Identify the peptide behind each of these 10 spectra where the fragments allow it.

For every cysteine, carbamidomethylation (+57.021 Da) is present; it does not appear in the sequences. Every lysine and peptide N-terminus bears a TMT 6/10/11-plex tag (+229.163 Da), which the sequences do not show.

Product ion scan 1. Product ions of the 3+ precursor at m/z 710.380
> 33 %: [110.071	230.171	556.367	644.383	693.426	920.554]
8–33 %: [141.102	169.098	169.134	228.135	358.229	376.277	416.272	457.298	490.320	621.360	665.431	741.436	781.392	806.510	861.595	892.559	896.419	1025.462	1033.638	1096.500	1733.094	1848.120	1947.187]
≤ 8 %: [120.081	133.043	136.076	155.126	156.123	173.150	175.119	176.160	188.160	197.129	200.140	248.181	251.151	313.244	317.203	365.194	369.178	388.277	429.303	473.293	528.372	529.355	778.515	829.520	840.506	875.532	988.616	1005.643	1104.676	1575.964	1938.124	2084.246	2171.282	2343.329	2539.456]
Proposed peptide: QVVHLNLAEDCMNK (confidence 0.99)
Annotated peaks: 110.071 H immonium, 133.043 C(cam) immonium, 200.140 internal LN-CO, 228.135 internal LN, 230.171 intact tag, 251.151 internal HL, 358.229 b1, 365.194 internal HLN, 376.277 y1, 429.303 a2, 457.298 b2, 473.293 y2-NH3, 490.320 y2, 528.372 a3, 556.367 b3, 621.360 y3, 665.431 a4, 693.426 b4, 778.515 a5, 781.392 y4, 806.510 b5, 892.559 a6, 896.419 y5, 920.554 b6, 1005.643 a7, 1025.462 y6, 1033.638 b7, 1096.500 y7, 1104.676 b8

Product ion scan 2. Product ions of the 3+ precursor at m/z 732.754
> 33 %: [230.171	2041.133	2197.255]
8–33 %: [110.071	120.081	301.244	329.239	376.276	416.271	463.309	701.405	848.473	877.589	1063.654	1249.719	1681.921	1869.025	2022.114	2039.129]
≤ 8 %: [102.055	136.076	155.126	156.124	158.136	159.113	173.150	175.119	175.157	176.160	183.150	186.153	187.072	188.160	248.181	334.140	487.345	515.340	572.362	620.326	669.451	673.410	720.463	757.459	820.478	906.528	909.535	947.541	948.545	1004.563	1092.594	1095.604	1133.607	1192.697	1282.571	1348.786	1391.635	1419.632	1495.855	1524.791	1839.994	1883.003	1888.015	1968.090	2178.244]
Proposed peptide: VSVGEFVGEGEGKSK (confidence 0.99)
Annotated peaks: 102.055 E immonium, 120.081 F immonium, 230.171 intact tag, 301.244 a1, 329.239 b1, 334.140 internal GEF, 376.276 y1, 416.271 b2, 463.309 y2, 487.345 a3, 515.340 b3, 572.362 b4, 673.410 a5, 701.405 b5, 820.478 a6, 848.473 b6, 877.589 y4, 947.541 b7, 1004.563 b8, 1063.654 y6, 1133.607 b9, 1192.697 y7, 1249.719 y8, 1348.786 y9, 1495.855 y10, 1681.921 y12

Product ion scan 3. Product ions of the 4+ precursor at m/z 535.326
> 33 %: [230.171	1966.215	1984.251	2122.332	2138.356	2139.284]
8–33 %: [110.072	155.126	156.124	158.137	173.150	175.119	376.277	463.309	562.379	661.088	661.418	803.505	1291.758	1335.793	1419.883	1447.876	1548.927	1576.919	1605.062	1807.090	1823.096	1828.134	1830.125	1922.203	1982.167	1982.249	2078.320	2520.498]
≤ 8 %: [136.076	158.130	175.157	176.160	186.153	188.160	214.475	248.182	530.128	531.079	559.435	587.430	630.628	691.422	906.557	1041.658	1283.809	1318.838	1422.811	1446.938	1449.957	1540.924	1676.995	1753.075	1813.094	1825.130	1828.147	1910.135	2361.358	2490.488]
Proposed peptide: KTDKASEEVSK (confidence 0.90)
Annotated peaks: 230.171 intact tag, 376.277 y1, 463.309 y2, 559.435 a1, 562.379 y3, 587.430 b1, 691.422 y4, 803.505 b3, 1318.838 b6, 1335.793 y8, 1419.883 a7, 1447.876 b7, 1548.927 a8, 1576.919 b8

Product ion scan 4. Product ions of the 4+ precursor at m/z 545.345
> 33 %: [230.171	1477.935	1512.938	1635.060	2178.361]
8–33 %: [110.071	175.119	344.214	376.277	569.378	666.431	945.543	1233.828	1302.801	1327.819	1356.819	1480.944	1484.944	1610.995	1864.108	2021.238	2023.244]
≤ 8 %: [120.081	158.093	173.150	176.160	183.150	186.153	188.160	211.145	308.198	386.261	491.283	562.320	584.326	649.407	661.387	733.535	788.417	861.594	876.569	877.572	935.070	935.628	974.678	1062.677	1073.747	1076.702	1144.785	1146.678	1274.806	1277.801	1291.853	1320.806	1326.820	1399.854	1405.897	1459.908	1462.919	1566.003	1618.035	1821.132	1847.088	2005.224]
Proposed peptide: NEKDKPLPPLLAR (confidence 0.99)
Annotated peaks: 158.093 y1-NH3, 175.119 y1, 230.171 intact tag, 308.198 internal PLP, 344.214 b1, 569.378 y5, 649.407 y6-NH3, 666.431 y6, 876.569 y8, 945.543 b4, 1233.828 y9, 1274.806 a5, 1302.801 b5, 1399.854 b6, 1484.944 a7, 1512.938 b7, 2178.361 p

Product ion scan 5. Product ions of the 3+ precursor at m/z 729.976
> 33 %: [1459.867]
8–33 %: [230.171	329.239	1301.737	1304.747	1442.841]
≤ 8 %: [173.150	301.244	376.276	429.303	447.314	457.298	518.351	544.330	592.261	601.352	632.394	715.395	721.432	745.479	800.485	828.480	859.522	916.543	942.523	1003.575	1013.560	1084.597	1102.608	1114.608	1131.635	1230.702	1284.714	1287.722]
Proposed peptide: CSDMSSENTTGPPSSMDR (confidence 0.60)
Annotated peaks: 230.171 intact tag, 592.261 b3

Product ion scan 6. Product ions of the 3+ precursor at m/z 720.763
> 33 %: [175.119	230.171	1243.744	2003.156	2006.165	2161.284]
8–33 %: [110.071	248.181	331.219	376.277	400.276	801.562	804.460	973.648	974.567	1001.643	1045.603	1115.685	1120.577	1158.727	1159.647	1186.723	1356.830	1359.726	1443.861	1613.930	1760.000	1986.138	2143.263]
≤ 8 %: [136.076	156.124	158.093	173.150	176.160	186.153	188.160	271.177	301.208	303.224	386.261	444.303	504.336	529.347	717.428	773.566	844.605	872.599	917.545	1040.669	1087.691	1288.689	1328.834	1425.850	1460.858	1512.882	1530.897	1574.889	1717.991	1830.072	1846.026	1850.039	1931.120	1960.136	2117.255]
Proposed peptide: TLKAENAGLSSTAGLLR (confidence 0.99)
Annotated peaks: 158.093 y1-NH3, 175.119 y1, 230.171 intact tag, 271.177 y2-NH3, 303.224 a1, 331.219 b1, 444.303 b2, 529.347 y5, 717.428 y7, 773.566 a3, 801.562 b3, 804.460 y8, 844.605 a4, 872.599 b4, 917.545 y9, 973.648 a5, 974.567 y10, 1001.643 b5, 1045.603 y11, 1087.691 a6, 1115.685 b6, 1158.727 a7, 1159.647 y12, 1186.723 b7, 1243.744 b8, 1288.689 y13, 1328.834 a9, 1356.830 b9, 1359.726 y14, 1425.850 b10-H2O, 1443.861 b10, 1512.882 b11-H2O, 1530.897 b11, 1613.930 b12-H2O, 1760.000 b14, 1830.072 y16

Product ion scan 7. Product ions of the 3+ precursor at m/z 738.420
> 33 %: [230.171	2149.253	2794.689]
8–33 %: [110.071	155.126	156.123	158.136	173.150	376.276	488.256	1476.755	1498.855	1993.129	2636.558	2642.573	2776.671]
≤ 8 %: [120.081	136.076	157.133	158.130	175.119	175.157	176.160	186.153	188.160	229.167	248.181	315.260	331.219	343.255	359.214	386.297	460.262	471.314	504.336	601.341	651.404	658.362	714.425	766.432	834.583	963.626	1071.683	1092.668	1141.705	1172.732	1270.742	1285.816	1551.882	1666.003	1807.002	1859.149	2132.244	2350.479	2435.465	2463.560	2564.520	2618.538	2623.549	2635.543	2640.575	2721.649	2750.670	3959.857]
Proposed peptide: LQTM[Oxidation]KEELDFQK (confidence 0.90)
Annotated peaks: 120.081 F immonium, 230.171 intact tag, 315.260 a1, 343.255 b1, 376.276 y1, 471.314 b2, 504.336 y2, 651.404 y3, 766.432 y4, 1141.705 b6-CH4SO, 1270.742 b7-CH4SO, 1498.855 b9-CH4SO, 1807.002 y11-CH4SO

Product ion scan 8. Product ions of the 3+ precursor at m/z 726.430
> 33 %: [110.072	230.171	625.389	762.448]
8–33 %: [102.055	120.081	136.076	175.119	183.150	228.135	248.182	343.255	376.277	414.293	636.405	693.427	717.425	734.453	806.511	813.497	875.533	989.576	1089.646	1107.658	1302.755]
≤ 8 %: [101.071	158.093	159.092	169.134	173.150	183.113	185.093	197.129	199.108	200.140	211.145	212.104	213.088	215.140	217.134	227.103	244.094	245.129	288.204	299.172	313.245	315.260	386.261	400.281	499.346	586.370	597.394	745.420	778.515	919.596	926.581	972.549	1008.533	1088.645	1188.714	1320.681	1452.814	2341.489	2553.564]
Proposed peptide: IAPNHLNVYINLANLIR (confidence 0.99)
Annotated peaks: 110.072 H immonium, 136.076 Y immonium, 158.093 y1-NH3, 175.119 y1, 200.140 internal LN-CO, 212.104 internal PN, 228.135 internal LN, 230.171 intact tag, 288.204 y2, 299.172 internal NLA, 315.260 a1, 343.255 b1, 414.293 b2, 586.370 y5, 597.394 a4, 625.389 b4, 734.453 a5, 745.420 b5-NH3, 762.448 b5, 813.497 y7, 875.533 b6, 926.581 y8, 972.549 b7-NH3, 989.576 b7, 1088.645 b8, 1089.646 y9, 1188.714 y10, 1302.755 y11

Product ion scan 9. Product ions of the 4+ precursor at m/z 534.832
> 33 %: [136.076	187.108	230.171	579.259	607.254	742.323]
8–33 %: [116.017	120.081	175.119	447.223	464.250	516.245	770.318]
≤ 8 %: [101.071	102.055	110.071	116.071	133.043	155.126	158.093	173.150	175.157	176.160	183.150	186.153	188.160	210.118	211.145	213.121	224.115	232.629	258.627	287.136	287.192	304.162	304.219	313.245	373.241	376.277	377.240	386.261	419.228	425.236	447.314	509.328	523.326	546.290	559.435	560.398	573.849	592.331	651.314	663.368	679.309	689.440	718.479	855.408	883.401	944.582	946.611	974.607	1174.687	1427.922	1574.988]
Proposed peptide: FSQALLKGDKSVR (confidence 0.90)
Annotated peaks: 101.071 Q immonium, 120.081 F immonium, 158.093 y1-NH3, 175.119 y1, 230.171 intact tag, 377.240 b1, 592.331 b3, 663.368 b4, 718.479 y4

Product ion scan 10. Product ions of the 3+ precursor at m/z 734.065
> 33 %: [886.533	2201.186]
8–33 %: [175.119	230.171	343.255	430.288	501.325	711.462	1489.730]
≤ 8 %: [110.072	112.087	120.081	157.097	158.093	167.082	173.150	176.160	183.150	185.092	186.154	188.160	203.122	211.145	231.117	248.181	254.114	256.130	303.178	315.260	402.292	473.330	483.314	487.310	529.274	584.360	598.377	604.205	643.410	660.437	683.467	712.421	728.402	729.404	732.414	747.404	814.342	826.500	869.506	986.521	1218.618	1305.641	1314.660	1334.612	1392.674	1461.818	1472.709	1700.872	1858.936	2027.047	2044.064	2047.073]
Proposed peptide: LSAPLPSSCGDPEKQR (confidence 0.99)
Annotated peaks: 112.087 R-NH3 immonium, 157.097 internal PS-CO, 158.093 y1-NH3, 167.082 internal PS-H2O, 175.119 y1, 183.150 internal PL-CO, 185.092 internal PS, 211.145 internal PL, 230.171 intact tag, 256.130 internal SAP, 303.178 y2, 315.260 a1, 343.255 b1, 402.292 a2, 430.288 b2, 473.330 a3, 483.314 b3-H2O, 487.310 internal EK, 501.325 b3, 584.360 internal PEK, 598.377 b4, 604.205 internal PSSCGD, 643.410 y3-NH3, 660.437 y3, 683.467 a5, 711.462 b5, 712.421 internal PEKQ, 869.506 y5-NH3, 886.533 y5, 1218.618 y8, 1305.641 y9, 1314.660 b11, 1392.674 y10, 1472.709 y11-NH3, 1489.730 y11

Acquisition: The sample was taken from Homo sapiens. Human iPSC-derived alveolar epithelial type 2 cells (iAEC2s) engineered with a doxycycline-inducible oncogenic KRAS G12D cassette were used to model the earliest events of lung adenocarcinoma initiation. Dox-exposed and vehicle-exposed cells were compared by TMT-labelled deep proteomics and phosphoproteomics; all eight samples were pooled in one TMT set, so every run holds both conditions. Protein digestion was performed with trypsin. MS/MS acquired on Q Exactive HF-X. The peak lists were processed by MaxQuant, which moves fragments of known charge to their 1+ m/z.